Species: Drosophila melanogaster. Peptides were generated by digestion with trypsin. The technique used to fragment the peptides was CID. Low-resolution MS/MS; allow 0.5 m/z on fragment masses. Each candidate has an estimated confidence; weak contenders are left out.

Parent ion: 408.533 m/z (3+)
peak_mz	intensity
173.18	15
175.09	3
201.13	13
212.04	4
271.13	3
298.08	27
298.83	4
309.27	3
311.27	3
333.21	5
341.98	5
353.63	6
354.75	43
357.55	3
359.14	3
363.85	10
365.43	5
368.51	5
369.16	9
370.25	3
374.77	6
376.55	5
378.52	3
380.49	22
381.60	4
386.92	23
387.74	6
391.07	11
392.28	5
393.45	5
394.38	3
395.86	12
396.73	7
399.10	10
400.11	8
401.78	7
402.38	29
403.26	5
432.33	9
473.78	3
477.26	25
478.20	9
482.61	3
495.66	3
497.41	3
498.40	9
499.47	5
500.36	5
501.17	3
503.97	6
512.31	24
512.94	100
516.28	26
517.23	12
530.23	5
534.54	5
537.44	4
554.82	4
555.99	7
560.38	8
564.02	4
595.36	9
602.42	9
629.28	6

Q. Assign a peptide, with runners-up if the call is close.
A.
1. PGM(+15.99)VDLPEGHR | highly likely

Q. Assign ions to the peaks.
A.
mz,ion
175.09,y1 +R
369.16,y3 +GH
498.40,y4 +E
595.36,y5 +P
298.08,y5(2+)
354.75,y6(2+) +L
516.28,b5
629.28,b6 +L
363.85,b7(2+) +P
517.23,b5 M+1

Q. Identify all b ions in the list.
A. b5, b6 and b7.

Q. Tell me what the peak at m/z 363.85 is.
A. That peak, m/z 363.85, is b7(2+): the first 7 residues (PGMVDLP), charge 2+.

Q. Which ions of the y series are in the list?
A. y1, y3, y4, y5 and y6.

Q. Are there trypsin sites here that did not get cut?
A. The peptide contains none.